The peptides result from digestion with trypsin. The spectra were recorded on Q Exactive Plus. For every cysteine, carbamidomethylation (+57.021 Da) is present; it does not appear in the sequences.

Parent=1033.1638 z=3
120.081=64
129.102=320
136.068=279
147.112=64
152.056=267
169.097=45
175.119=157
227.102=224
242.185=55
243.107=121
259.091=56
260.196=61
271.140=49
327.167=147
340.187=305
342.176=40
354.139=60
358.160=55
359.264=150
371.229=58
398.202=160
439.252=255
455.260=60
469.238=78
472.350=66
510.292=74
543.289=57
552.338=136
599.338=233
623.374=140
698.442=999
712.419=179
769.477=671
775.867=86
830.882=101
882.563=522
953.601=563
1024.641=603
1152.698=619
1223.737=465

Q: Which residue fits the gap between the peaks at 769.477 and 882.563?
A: Here the gap is 113.086, a match for leucine or isoleucine (L/I) with its residue mass of 113.084.

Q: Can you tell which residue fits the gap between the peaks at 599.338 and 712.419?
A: The separation is 113.081, consistent with leucine or isoleucine (L/I) at residue mass 113.084.

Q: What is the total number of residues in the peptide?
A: Residue count: 28.

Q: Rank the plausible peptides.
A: IKEEVLS[Phospho]ES[Phospho]EAENQQAGAAALAPEIVIK - 99%

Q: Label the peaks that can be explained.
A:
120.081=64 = none
129.102=320 = y1-H2O
136.068=279 = none
147.112=64 = y1
152.056=267 = none
169.097=45 = int(AP)
175.119=157 = none
227.102=224 = int(PE)
242.185=55 = b2
243.107=121 = int(NQ)
259.091=56 = int(EE)
260.196=61 = y2
271.140=49 = int(AGAA)
327.167=147 = none
340.187=305 = int(PEI)
342.176=40 = none
354.139=60 = none
358.160=55 = int(EEV)
359.264=150 = y3
371.229=58 = b3
398.202=160 = none
439.252=255 = int(PEIV)
455.260=60 = none
469.238=78 = none
472.350=66 = y4
510.292=74 = none
543.289=57 = none
552.338=136 = int(PEIVI)
599.338=233 = b5
623.374=140 = none
698.442=999 = y6
712.419=179 = b6
769.477=671 = y7
775.867=86 = none
830.882=101 = none
882.563=522 = y8
953.601=563 = y9
1024.641=603 = y10
1152.698=619 = y12
1223.737=465 = y13

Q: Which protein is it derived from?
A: Anaphase-promoting complex subunit 4 (ANAPC4, Q9UJX5), residues 771 to 798.

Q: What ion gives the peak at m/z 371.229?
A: m/z 371.229 is b3: the first 3 residues (IKE), charge 1+.

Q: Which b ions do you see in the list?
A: b2, b3, b5 and b6.

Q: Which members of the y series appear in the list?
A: y1, y2, y3, y4, y6, y7, y8, y9, y10, y12 and y13.